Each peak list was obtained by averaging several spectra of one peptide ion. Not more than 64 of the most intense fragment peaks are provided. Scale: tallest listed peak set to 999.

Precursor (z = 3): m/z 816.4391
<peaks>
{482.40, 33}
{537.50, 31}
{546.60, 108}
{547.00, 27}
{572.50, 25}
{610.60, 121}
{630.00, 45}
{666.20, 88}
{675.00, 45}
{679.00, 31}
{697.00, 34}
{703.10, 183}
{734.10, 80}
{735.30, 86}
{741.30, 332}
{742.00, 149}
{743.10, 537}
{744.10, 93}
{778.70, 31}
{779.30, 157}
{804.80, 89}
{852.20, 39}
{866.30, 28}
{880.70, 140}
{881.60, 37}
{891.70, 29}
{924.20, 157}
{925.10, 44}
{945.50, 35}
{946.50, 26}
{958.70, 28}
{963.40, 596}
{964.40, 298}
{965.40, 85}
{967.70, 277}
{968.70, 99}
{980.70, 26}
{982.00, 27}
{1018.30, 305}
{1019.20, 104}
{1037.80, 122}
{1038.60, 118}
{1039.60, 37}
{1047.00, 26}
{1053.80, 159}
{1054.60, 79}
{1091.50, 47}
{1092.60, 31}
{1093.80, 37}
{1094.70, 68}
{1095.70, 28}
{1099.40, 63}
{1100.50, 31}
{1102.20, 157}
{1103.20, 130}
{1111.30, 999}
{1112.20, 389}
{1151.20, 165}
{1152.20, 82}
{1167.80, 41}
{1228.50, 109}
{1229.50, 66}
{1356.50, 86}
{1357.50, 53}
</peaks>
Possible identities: {"IIDATSSGPKEEKKPSLYENIK": "99%"}
PTMs: none
Calculated mass: 2446.2955 Da
Explained intensity: 68%
Backbone bonds with an ion: 17 of 21
Peak labels:
<peaks>
{482.40, 33} = y8^2
{537.50, 31} = unassigned
{546.60, 108} = unassigned
{547.00, 27} = unassigned
{572.50, 25} = unassigned
{610.60, 121} = unassigned
{630.00, 45} = unassigned
{666.20, 88} = y5
{675.00, 45} = y11^2
{679.00, 31} = unassigned
{697.00, 34} = unassigned
{703.10, 183} = unassigned
{734.10, 80} = b14-18^2
{735.30, 86} = unassigned
{741.30, 332} = y20^3
{742.00, 149} = unassigned
{743.10, 537} = b14^2
{744.10, 93} = unassigned
{778.70, 31} = unassigned
{779.30, 157} = y6
{804.80, 89} = unassigned
{852.20, 39} = unassigned
{866.30, 28} = y7
{880.70, 140} = y15^2
{881.60, 37} = unassigned
{891.70, 29} = unassigned
{924.20, 157} = y16^2
{925.10, 44} = unassigned
{945.50, 35} = y8-18
{946.50, 26} = unassigned
{958.70, 28} = unassigned
{963.40, 596} = y8
{964.40, 298} = y8 M+1
{965.40, 85} = unassigned
{967.70, 277} = y17^2
{968.70, 99} = unassigned
{980.70, 26} = unassigned
{982.00, 27} = unassigned
{1018.30, 305} = y18^2
{1019.20, 104} = unassigned
{1037.80, 122} = b19^2
{1038.60, 118} = unassigned
{1039.60, 37} = unassigned
{1047.00, 26} = unassigned
{1053.80, 159} = y19^2
{1054.60, 79} = unassigned
{1091.50, 47} = y9
{1092.60, 31} = y9 M+1
{1093.80, 37} = unassigned
{1094.70, 68} = b20^2
{1095.70, 28} = unassigned
{1099.40, 63} = b11
{1100.50, 31} = b11 M+1
{1102.20, 157} = y20-18^2
{1103.20, 130} = unassigned
{1111.30, 999} = y20^2
{1112.20, 389} = unassigned
{1151.20, 165} = b21^2
{1152.20, 82} = unassigned
{1167.80, 41} = y21^2
{1228.50, 109} = b12
{1229.50, 66} = b12 M+1
{1356.50, 86} = b13
{1357.50, 53} = b13 M+1
</peaks>

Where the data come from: Taxonomy: Gallus gallus. Fragmentation mode: CID. MS2 resolution: low (0.5 m/z tolerance).